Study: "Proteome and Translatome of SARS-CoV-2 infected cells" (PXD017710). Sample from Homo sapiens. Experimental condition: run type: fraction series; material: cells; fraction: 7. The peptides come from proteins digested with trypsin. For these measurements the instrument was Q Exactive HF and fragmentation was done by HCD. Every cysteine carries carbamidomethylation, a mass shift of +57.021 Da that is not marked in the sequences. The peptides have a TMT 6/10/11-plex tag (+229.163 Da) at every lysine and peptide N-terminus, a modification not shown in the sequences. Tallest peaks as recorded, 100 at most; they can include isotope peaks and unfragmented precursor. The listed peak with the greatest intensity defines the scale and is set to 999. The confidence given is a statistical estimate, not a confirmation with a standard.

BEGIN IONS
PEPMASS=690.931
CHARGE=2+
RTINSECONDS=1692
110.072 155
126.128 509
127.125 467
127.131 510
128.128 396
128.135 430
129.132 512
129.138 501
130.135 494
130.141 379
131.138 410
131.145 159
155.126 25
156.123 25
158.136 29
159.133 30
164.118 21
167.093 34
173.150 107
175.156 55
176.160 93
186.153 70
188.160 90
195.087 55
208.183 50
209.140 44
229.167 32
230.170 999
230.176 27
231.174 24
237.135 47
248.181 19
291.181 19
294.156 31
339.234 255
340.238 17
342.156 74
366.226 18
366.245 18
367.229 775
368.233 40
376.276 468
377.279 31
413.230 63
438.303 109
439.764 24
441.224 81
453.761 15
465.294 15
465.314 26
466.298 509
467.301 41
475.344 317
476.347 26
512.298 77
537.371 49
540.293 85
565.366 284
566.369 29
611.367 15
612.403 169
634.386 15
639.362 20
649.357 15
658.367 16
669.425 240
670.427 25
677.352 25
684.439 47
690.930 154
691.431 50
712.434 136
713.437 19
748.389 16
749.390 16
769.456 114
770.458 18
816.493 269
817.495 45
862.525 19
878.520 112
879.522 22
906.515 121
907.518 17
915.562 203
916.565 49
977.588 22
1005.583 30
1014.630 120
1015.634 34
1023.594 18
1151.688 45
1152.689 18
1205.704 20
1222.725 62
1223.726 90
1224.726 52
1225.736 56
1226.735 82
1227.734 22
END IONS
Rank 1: HVVFGHVK
Conf.: 0.99
PTMs: only the fixed ones
Calculated monoisotopic mass: 1379.8443 Da
Matched intensity: 87%
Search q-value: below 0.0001
From protein: Peptidyl-prolyl cis-trans isomerase F, mitochondrial (PPIF, P30405)
Location: 168-175
Protein's organism: Homo sapiens
Order taken from the database: none
Fragment assignments: 376.276 is y1; 475.344 is y2; 612.403 is y3; 669.425 is y4; 816.493 is y5; 915.562 is y6; 1014.630 is y7; 367.229 is b1; 466.298 is b2; 565.366 is b3; 712.434 is b4; 769.456 is b5; 906.515 is b6; 453.761 is b6++; 1005.583 is b7; 339.234 is a1; 438.303 is a2; 537.371 is a3; 684.439 is a4; 878.520 is a6; 977.588 is a7; 690.930 is precursor++; 167.093 is internal-GH-CO; 195.087 is internal-GH; 209.140 is internal-HV-CO; 237.135 is internal-HV; 294.156 is internal-GHV; 342.156 is internal-FGH; 441.224 is internal-VFGH; 110.072 is H immonium; 230.170 is tag ion; 126.128 is reporter; 127.125 is reporter; 127.131 is reporter; 128.128 is reporter; 128.135 is reporter; 129.132 is reporter; 129.138 is reporter; 130.135 is reporter; 130.141 is reporter; 131.138 is reporter; 131.145 is reporter; 231.174 is tag ion iso1; 340.238 is a1 iso1; 368.233 is b1 iso1; 377.279 is y1 iso1; 467.301 is b2 iso1; 476.347 is y2 iso1; 566.369 is b3 iso1; 670.427 is y4 iso1; 691.431 is precursor++ iso1; 713.437 is b4 iso1; 770.458 is b5 iso1; 817.495 is y5 iso1; 879.522 is a6 iso1; 907.518 is b6 iso1; 916.565 is y6 iso1; 1015.634 is y7 iso1